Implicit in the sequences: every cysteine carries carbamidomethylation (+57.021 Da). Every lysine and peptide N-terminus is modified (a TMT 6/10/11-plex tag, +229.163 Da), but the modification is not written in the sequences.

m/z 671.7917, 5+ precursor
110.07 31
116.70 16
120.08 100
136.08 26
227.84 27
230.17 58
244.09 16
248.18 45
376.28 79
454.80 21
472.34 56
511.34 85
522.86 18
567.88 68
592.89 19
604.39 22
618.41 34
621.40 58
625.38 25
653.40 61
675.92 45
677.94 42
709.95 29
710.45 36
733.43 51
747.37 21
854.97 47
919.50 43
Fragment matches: 376.28 [y1], 472.34 [y4^2], 522.86 [y5^2], 653.40 [y8^2], 709.95 [y9^2], 454.80 [b6^2], 511.34 [b7^2], 567.88 [b8^2], 618.41 [b9^2], 675.92 [b10^2], 733.43 [b11^2], 854.97 [b13^2], 919.50 [b14^2], 621.40 [y8-CH4SO^2], 677.94 [y9-CH4SO^2], 244.09 [internal DQ], 230.17 [cleaved tag], 710.45 [y9^2 isotope]
ID: RPNVVLLLTDDQDEVLGGM[Oxidation]TPLKK (99%)
Molecular formula: C140[13C]12H259N34[15N]3O44S; Calculated mass: 3353.9201 Da; Mass error: +0.6 ppm; Explained intensity: 72%

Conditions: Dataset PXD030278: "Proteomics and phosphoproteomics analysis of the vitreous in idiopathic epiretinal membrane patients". Source species: Homo sapiens. Protein digestion was performed with trypsin. Peptides were fragmented with HCD and the spectra were recorded on Orbitrap Exploris 480.